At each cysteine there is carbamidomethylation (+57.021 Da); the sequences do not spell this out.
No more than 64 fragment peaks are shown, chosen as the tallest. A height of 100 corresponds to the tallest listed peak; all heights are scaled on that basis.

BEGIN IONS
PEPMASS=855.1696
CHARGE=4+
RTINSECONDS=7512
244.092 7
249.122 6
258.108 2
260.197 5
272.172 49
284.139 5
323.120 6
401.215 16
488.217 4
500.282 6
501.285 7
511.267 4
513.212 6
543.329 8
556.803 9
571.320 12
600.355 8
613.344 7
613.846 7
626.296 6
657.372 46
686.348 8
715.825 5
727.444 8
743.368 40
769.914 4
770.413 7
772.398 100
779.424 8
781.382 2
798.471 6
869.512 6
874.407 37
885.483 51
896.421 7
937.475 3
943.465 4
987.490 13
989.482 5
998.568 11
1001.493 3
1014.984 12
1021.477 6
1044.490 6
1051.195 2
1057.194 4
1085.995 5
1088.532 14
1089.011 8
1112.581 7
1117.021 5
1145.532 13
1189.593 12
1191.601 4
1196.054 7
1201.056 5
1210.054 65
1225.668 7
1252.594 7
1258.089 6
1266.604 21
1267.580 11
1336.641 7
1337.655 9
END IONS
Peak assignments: {"260.20": "y2", "543.33": "y4", "272.17": "y4++", "600.36": "y5", "657.37": "y6", "772.40": "y7", "885.48": "y8", "998.57": "y9", "937.48": "y17++", "249.12": "b2", "781.38": "b7", "896.42": "b8", "715.83": "b12++", "1014.98": "b17++", "1117.02": "b19++", "1145.53": "b20++", "1210.05": "b21++", "1266.60": "b22++", "686.35": "y13-NH3++", "488.22": "b5-H2O", "1201.06": "b21-H2O++", "1258.09": "b22-NH3++", "244.09": "int(GGE)", "258.11": "int(EGA)", "284.14": "int(PW)"}
Candidates, best first:
- FTEGAFKDWGYQLAREEFGGELIDGGPWLK picked at isotope +1	good
Calculated mass: 3415.6513 Da | Measured neutral mass: 3416.649 Da (M+1 peak)

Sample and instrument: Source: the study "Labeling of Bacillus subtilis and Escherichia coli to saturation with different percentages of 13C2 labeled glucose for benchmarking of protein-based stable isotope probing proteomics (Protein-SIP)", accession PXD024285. Species listed for the study: Escherichia coli and Bacillus subtilis subsp. subtilis 6051-HGW. Recorded for this sample: strain: K12; material: cells; medium: M9 minimal medium with glucose; treatment: glucose-2-13C labeling; dose: 0% 13C2 glucose (natural abundance). Protein digestion was performed with trypsin. Spectra from Q Exactive Plus, fragmentation method HCD.